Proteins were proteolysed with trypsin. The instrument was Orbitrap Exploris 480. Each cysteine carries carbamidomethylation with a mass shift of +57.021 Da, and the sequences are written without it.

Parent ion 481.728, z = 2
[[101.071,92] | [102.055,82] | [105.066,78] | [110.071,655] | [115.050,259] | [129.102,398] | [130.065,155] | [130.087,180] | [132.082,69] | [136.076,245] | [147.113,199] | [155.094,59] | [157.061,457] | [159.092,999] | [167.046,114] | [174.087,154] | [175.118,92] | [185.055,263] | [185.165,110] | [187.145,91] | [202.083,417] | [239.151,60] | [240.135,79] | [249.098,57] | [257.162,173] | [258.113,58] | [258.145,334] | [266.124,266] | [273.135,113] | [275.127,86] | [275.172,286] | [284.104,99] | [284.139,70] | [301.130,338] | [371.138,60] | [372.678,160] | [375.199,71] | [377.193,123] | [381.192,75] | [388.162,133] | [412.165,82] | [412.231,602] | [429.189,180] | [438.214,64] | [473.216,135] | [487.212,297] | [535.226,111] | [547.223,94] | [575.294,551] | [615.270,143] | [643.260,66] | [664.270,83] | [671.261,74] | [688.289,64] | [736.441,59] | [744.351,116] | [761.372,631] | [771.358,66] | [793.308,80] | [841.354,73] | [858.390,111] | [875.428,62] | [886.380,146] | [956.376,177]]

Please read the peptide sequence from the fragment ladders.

Precursor m/z 481.728, charge 2+, neutral mass 961.441 Da.

y ions: C-terminus first, starting mass water plus a proton (19.018):
y1 147.113: +128.095 = K
y2 275.172: +128.059 = Q
y3 412.231: +137.059 = H
y4 575.294: +163.063 = Y
y5 761.372: +186.078 = W
y6 875.428: +114.056 = N
The whole peptide (MH+) lies 87.02 above the last y ion, matching S

The b ladder begins at 1.007 (a proton) and is read from the N-terminus:
b2 202.083: +201.076 = possibly N + S
b3 388.162: +186.079 = W
b5 688.289: +300.127 = possibly H + Y, or N + W
The whole peptide (MH+ - H2O) lies 256.15 above the last b ion, matching possibly K + Q

Record: peptide SNWYHQK, matched; mass 961.441 Da, calculated.

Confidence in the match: confident
Fragment annotation:
mz,ion
147.113,y1
275.172,y2
412.231,y3
575.294,y4
761.372,y5
381.192,y5 2+
875.428,y6
438.214,y6 2+
202.083,b2
388.162,b3
688.289,b5
129.102,y1-H2O
130.087,y1-NH3
257.162,y2-H2O
258.145,y2-NH3
744.351,y5-NH3
372.678,y5-NH3 2+
858.390,y6-NH3
185.055,b2-NH3
371.138,b3-NH3
671.261,b5-NH3
174.087,a2
473.216,precursor-NH3 2+
266.124,int HQ
273.135,int NW-CO
301.130,int NW
429.189,int YHQ
487.212,int WYH
615.270,int WYHQ
101.071,imm(Q)
110.071,imm(H)
136.076,imm(Y)
159.092,imm(W)